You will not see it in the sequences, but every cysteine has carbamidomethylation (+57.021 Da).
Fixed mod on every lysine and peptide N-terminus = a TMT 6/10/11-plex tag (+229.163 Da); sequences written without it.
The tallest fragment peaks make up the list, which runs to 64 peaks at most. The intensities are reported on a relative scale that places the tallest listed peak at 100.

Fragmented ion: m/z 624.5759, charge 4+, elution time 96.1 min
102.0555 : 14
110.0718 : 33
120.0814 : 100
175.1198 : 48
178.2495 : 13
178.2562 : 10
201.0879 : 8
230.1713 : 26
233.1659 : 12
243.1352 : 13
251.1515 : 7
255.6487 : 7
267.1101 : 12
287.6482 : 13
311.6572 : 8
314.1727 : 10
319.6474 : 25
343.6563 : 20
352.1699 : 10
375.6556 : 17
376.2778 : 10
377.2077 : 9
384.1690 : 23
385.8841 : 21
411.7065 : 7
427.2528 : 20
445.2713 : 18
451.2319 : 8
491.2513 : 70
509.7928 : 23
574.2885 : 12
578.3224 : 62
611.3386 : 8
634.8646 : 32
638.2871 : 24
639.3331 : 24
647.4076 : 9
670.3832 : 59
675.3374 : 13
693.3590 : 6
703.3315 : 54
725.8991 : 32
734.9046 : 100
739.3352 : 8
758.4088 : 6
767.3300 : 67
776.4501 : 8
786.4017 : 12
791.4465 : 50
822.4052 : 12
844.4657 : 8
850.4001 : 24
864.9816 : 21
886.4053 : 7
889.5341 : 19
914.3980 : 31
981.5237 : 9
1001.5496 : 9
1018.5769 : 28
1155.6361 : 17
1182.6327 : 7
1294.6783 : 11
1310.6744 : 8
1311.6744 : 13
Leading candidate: M(ox)NM(ox)EFIEALHELEKDR
Confidence in the match: 0.99
Also possible: -
Calculated monoisotopic mass: 2494.2602 Da | Precursor error: +5.7 ppm | Matched intensity: 78% | Backbone bonds with an ion: 14 of 15 | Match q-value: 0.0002 | Source protein: Transcription termination/antitermination protein NusA (nusA, B8FR09) | Position in protein: 1-16 | Precursor neutral mass: 2494.274 Da | Stretches of unproven order: K14-D15
Matched peaks:
102.06  Imm-E
110.07  Imm-H
120.08  Imm-F
175.12  y(1)
201.09  internal EA
230.17  whole tag
243.14  internal IE
251.15  internal LH
267.11  internal HE
314.17  internal IEA
377.21  b(1)
385.88  y(7)^3
427.25  b(2)-64
445.27  y(5)^2
451.23  internal EALH
491.25  b(2)
509.79  y(6)^2
574.29  b(3)-64
578.32  y(7)^2
634.86  y(8)^2
638.29  b(3)
647.41  y(3)
670.38  y(9)^2
703.33  b(4)-64
725.90  y(10)-18^2
734.90  y(10)^2
739.34  a(4)
767.33  b(4)
776.45  y(4)
791.45  y(11)^2
850.40  b(5)-64
864.98  y(12)^2
886.41  a(5)
889.53  y(5)
914.40  b(5)
1001.55  y(6)-17
1018.58  y(6)
1155.64  y(7)

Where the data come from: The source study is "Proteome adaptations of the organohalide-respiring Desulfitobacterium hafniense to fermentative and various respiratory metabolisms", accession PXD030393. Species: Desulfitobacterium hafniense DCB-2. The sample: strain: DCB-2; material: cells; extract: OFF-Gel peptide fraction; fraction: 02. Cleaved with trypsin. The measurements used Orbitrap Fusion Lumos as the mass spectrometer and HCD for fragmentation.